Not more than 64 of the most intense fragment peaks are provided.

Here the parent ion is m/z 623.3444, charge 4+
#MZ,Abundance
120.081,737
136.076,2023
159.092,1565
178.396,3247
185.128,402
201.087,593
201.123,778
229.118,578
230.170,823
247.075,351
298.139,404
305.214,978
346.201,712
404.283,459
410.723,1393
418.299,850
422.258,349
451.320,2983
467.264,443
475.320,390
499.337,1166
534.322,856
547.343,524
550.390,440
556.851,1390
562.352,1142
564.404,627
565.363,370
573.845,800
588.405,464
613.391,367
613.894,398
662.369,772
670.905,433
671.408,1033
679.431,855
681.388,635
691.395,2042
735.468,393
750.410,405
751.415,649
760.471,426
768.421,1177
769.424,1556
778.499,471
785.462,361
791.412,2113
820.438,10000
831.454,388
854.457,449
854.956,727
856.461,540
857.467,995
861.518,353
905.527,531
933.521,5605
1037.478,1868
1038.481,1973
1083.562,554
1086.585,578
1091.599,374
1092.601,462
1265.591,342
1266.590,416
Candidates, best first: {"(+304.21)-LEDEMDIDLDGGK(+304.21)K(+304.21)": 0.99}
Modifications: a TMTpro tag on the N-terminus, a TMTpro tag on K13 and a TMTpro tag on K14
Chemical formula: C89[13C]21H183N19[15N]6O36S
Share of listed intensity explained: 24%
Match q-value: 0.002
Source protein: Ribosome biogenesis protein ALB1 (ALB1, P47019)
Protein positions: 117-130
Taxon: Saccharomyces cerevisiae
Stretches of unproven order: M5-D6, G11-K13
Peak assignments: 451.320 y1+, 791.412 b4+, 1038.481 b6+ 13C, 1037.478 b6+, 556.851 y5++, 499.337 y4++, 305.214 cleaved tag, 418.299 b1+, 662.369 b3+, 547.343 b2+, 670.905 y7++, 1266.590 b8+ 13C, 613.894 y6++ 13C, 613.391 y6++, 1265.591 b8+

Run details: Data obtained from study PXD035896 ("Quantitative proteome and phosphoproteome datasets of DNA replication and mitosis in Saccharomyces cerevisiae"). The sample originates from Saccharomyces cerevisiae. Cells harvested by centrifugation, rinsed with 20% TCA, digested, TMT-labelled and multiplexed; proteome and phosphopeptide-enriched fractions analysed on Orbitrap Fusion Lumos and Orbitrap Eclipse. Recorded for this sample: strain: W303; material: cells; genotype: wild type; medium: YEPD (yeast extract, peptone, glucose); method: TMT isobaric labelling. Digestion: trypsin. Fragmentation by HCD.